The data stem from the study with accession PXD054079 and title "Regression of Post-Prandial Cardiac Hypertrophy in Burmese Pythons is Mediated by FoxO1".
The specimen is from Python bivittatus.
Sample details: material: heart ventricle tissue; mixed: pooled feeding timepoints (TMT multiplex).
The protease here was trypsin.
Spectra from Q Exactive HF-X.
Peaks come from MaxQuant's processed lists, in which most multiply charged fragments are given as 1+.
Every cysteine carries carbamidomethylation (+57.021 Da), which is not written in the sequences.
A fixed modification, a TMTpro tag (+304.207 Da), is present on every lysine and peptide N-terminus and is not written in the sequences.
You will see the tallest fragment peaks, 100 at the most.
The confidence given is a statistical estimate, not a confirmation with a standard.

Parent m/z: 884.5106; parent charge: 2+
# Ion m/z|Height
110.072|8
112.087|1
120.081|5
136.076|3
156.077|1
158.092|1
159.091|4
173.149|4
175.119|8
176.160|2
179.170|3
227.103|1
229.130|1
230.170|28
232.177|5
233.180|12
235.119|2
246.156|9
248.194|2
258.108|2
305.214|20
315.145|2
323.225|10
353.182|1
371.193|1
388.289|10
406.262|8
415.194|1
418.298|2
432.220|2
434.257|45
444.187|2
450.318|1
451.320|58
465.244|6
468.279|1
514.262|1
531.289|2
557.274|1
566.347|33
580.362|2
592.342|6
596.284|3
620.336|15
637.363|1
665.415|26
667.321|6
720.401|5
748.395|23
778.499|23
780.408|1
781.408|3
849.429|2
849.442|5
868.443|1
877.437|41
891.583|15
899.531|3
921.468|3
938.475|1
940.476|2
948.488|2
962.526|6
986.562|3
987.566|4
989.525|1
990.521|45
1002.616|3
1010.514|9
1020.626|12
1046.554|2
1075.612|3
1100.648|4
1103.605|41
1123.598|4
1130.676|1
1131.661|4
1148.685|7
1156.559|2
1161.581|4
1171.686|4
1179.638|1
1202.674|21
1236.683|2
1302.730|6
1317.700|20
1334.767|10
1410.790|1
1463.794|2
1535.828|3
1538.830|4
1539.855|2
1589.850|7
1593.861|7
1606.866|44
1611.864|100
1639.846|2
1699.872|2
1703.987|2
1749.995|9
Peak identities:
| m/z | ion |
|---|---|
| 451.320 | y1 +K |
| 566.347 | y2 +D |
| 665.415 | y3 +V |
| 778.499 | y4 +L |
| 891.583 | y5 +L |
| 1020.626 | y6 +E |
| 1148.685 | y7 +Q |
| 1334.767 | y8 +W |
| 434.257 | b1 +E |
| 620.336 | b2 +W |
| 748.395 | b3 +Q |
| 877.437 | b4 +E |
| 990.521 | b5 +L |
| 1103.605 | b6 +L |
| 1202.674 | b7 +V |
| 1317.700 | b8 +D |
| 1002.616 | y6-H2O |
| 1130.676 | y7-H2O |
| 1131.661 | y7-NH3 |
| 406.262 | a1 |
| 592.342 | a2 |
| 720.401 | a3 |
| 849.442 | a4 |
| 962.526 | a5 |
| 1075.612 | a6 |
| 258.108 | int(QE) |
| 315.145 | int(WQ) |
| 353.182 | int(QEL-H2O) |
| 371.193 | int(QEL) |
| 444.187 | int(WQE) |
| 557.274 | int(WQEL) |
| 159.091 | immonium W |
| 305.214 | intact tag |
Sequence: EWQELLVDK - almost certain, 99%
Mods: only the fixed ones
Chemical formula: C69[13C]14H132N14[15N]4O23
Mass error: +0.2 ppm
Explained intensity: 56%
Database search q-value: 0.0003
Taxon: Python bivittatus
Precursor neutral mass: 1767.007 Da
Residues the ladder does not order: none